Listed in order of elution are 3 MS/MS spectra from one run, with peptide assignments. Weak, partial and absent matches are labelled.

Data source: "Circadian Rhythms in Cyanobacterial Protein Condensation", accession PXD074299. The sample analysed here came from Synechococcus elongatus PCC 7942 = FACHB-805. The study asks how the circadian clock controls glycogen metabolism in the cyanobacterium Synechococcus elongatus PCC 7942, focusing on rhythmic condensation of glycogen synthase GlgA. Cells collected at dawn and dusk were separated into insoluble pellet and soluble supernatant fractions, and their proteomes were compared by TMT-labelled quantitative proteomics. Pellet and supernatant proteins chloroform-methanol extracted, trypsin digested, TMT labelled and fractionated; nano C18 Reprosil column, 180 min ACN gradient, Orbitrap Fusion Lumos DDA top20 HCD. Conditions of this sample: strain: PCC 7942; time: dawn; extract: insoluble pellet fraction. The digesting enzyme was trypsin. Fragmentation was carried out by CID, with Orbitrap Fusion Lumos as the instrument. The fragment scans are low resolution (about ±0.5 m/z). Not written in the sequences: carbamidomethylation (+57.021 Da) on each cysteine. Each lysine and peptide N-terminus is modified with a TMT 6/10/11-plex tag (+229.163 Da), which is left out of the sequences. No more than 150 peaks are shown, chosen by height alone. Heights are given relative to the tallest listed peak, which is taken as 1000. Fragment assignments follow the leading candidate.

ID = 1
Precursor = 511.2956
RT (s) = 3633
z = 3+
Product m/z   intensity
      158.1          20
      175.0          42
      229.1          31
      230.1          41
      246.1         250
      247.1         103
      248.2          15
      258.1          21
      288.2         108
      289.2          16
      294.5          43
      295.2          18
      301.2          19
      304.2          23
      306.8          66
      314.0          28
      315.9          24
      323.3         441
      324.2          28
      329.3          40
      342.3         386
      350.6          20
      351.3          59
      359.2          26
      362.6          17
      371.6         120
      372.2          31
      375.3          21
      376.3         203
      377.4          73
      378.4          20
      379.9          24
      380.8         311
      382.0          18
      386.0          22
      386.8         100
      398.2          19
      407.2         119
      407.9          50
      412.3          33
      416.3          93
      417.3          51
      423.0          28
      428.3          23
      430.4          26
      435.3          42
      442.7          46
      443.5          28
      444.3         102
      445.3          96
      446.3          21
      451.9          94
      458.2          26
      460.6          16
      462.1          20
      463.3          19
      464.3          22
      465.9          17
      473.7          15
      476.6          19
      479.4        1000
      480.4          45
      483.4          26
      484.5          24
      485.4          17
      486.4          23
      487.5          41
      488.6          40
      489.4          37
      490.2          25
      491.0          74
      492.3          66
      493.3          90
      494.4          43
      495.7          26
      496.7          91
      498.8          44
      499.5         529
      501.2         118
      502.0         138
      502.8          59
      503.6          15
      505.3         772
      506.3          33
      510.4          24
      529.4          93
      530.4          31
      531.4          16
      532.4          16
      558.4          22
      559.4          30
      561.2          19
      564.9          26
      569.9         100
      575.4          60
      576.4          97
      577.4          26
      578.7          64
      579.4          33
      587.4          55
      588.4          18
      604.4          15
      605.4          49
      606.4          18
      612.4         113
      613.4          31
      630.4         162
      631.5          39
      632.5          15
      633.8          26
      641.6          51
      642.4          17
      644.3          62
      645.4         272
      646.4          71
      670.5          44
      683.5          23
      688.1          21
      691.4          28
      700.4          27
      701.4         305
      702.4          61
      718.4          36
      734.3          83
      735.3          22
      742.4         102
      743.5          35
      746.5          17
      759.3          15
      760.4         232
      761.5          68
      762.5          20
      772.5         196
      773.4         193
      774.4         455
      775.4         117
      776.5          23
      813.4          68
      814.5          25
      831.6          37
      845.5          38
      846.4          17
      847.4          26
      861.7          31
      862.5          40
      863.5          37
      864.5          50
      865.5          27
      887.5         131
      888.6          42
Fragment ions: y2 (505.3), y4++ (323.3), b5-H2O++ (342.3), y5++ (380.8), b5 (701.4), y4 (645.4), y5 (760.4), y1 (376.3), b6 (772.5), b4 (630.4), b7 (887.5), b4-H2O (612.4), y5-H2O (742.4), b7++ (444.3), b6++ (386.8), b10-H2O++ (569.9), y7++ (451.9), b3 (529.4), y6++ (416.3), y8-H2O++ (493.3), y1 isotope (377.4), y4 isotope (646.4), y5 isotope (761.5), b5 isotope (702.4), b7 isotope (888.6), b1 (329.3), b4 isotope (631.5), y5-H2O isotope (743.5), y2 isotope (506.3), b3 isotope (530.4), b4-H2O isotope (613.4), b2 (430.4)
Candidate sequences:
1) VTVTAADGT(-18.01)EK, probability 85%
Chemical formula: C61[13C]8H116N14[15N]2O22; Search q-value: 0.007

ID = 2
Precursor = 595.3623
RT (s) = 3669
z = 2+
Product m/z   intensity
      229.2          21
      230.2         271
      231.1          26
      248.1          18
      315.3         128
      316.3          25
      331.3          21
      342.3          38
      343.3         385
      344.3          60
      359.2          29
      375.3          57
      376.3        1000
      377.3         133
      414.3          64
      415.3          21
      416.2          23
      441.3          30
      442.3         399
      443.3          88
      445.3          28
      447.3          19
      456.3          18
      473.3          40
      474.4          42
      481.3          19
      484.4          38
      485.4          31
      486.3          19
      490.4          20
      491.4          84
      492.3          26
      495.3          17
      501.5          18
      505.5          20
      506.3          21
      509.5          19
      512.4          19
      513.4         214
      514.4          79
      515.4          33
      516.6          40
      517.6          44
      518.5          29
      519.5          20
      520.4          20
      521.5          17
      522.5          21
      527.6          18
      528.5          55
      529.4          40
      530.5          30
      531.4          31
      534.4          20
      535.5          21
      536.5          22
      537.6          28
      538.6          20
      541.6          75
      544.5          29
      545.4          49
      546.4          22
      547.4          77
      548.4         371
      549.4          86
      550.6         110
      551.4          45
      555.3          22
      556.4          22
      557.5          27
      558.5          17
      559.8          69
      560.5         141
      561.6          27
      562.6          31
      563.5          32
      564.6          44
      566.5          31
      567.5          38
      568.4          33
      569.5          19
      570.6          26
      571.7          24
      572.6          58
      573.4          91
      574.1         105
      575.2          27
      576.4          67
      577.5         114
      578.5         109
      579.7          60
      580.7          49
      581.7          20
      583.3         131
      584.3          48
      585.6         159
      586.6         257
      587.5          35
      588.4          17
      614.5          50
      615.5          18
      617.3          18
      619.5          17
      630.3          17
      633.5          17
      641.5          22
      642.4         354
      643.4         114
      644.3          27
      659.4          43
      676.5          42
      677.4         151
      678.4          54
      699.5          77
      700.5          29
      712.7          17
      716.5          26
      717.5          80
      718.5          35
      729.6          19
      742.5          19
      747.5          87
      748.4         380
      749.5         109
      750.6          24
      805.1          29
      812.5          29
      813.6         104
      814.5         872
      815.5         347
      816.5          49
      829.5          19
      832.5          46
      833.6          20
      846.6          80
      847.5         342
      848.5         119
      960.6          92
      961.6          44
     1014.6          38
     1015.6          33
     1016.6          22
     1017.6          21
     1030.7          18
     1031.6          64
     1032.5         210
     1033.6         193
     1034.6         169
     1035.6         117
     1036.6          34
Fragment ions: y1 (376.3), b6 (814.5), b2 (442.3), b1 (343.3), y5 (748.4), y3 (548.4), b4 (642.4), b6 isotope (815.5), y6 (847.5), p-H2O++ (586.6), b3 (513.4), y4 (677.4), y1 isotope (377.3), a1 (315.3), y6 isotope (848.5), b4 isotope (643.4), y5 isotope (749.5), b2 isotope (443.3), y3 isotope (549.4), y2 (491.4), b3 isotope (514.4), b5 (699.5), a2 (414.3), y4 isotope (678.4), y4-H2O (659.4), y2-H2O (473.3), b5 isotope (700.5), y2 isotope (492.3)
Candidate sequences:
1) LVAEGN(+0.98)K, probability 99%
Chemical formula: C47[13C]8H94N10[15N]2O16; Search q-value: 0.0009

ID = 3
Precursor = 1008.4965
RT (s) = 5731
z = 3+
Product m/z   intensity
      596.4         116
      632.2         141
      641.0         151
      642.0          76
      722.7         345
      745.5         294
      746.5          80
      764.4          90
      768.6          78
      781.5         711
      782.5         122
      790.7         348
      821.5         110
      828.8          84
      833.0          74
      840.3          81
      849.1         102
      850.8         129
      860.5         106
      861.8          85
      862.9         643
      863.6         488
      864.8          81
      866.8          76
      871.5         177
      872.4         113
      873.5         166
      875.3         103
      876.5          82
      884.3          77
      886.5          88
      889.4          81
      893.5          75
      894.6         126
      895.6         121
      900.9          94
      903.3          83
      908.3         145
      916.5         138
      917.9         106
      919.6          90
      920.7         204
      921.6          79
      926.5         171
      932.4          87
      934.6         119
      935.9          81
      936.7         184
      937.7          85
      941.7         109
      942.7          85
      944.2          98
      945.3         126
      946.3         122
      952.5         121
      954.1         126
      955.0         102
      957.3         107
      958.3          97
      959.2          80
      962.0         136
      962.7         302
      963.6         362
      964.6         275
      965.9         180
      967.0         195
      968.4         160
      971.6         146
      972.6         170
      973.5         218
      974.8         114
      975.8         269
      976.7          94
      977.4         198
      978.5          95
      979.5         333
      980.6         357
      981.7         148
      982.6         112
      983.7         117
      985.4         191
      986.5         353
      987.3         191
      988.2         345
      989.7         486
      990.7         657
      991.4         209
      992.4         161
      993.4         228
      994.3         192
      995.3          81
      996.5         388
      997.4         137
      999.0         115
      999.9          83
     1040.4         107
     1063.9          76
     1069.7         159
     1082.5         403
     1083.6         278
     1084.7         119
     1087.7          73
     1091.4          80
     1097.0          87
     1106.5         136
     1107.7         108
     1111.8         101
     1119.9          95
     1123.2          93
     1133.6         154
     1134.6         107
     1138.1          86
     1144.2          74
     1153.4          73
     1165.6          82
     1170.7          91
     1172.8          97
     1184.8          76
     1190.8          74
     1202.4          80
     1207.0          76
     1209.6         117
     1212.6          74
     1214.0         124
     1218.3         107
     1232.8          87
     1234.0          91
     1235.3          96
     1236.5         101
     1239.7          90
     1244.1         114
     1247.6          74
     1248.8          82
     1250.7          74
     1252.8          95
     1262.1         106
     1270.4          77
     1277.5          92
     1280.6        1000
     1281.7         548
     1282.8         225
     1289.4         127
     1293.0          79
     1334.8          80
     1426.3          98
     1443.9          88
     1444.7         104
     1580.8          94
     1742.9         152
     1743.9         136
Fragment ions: y11 (1280.6), b12-H2O++ (781.5), b13-H2O++ (862.9), y11 isotope (1281.7), y9 (1082.5), b12++ (790.7), y12++ (722.7), b5 (745.5), y9 isotope (1083.6), b14++ (920.7), y8 (985.4), y7 (871.5), b6 (873.5), b8 (1133.6), b13 (1742.9), b13 isotope (1743.9), y7 isotope (872.4), b8 isotope (1134.6), y21++ (1252.8), b5 isotope (746.5), b9 (1190.8)
Candidate sequences:
1) FAALIQEMGCQTYPTPNFGDTLYR at M+1, probability 65%
2) FAALIQEMGCQ(+0.98)TYPTPNFGDTLYR, probability 10%
3) FAALIQ(+0.98)EMGCQTYPTPNFGDTLYR, probability 5%